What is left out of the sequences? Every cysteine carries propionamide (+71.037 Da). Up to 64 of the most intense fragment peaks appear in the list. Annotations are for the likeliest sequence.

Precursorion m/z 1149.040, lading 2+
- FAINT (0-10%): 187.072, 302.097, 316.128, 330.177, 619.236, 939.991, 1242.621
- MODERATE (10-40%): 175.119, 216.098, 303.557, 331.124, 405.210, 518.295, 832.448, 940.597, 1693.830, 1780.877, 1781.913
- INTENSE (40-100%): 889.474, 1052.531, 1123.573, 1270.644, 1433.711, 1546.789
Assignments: 175.119 is y1, 405.210 is y3, 518.295 is y4, 832.448 is y7, 889.474 is y8, 1052.531 is y9, 1123.573 is y10, 1270.644 is y11, 1433.711 is y12, 1546.789 is y13, 1693.830 is y14, 1780.877 is y15, 216.098 is b2, 331.124 is b3, 187.072 is GE internal, 302.097 is DGE internal
Putative peptide: SQDGESFLYFAYGSNLLTER
How sure: 99%
Modifications: none
Molecular formula: C103H149N25O35
Monoisotopic mass: 2296.0648 Da
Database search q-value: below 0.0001
Taxon: Bos taurus
Neutral mass: 2296.065 Da

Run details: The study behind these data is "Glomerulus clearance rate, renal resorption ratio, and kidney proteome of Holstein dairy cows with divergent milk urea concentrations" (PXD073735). Sample species: Bos taurus. Experimental condition: strain: German Holstein; material: kidney cortex and medulla; medium: total mixed ration, 15% crude protein. For digestion, trypsin was used. Acquisition was done on Q Exactive HF.